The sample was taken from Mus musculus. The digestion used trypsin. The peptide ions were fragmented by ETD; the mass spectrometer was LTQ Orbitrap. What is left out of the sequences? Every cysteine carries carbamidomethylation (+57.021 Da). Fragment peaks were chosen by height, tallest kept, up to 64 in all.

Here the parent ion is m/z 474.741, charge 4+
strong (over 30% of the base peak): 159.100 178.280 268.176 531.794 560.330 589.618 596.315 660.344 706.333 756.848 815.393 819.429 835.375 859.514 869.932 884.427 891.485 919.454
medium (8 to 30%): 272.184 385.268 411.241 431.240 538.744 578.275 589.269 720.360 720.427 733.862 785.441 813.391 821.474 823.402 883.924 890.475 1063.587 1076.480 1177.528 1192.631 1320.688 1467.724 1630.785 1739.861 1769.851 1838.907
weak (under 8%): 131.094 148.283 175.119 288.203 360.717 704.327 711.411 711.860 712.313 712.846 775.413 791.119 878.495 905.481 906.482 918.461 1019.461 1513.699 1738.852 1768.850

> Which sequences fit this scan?
LHYM[Oxidation]QESPGTTHPLLR, probability 0.99

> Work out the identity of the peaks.
175.12 y1, 288.20 y2, 159.10 z1, 272.18 z2, 385.27 z3, 720.43 z6, 360.72 z6²⁺, 821.47 z7, 411.24 z7²⁺, 878.50 z8, 531.79 z10²⁺, 596.32 z11²⁺, 660.34 z12²⁺, 733.86 z13²⁺, 815.39 z14²⁺, 883.92 z15²⁺, 589.62 z15³⁺, 268.18 c2, 431.24 c3, 578.28 c4, 706.33 c5, 835.38 c6, 1019.46 c8, 1076.48 c9, 538.74 c9²⁺, 1177.53 c10, 589.27 c10²⁺, 756.85 c13²⁺, 813.39 c14²⁺, 1738.85 c15, 869.93 c15²⁺, 1063.59 z10+H, 1192.63 z11+H, 1320.69 z12+H, 1467.72 z13+H, 1630.79 z14+H

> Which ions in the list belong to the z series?
z1, z2, z3, z6, z7, z8, z10, z11, z12, z13, z14 and z15.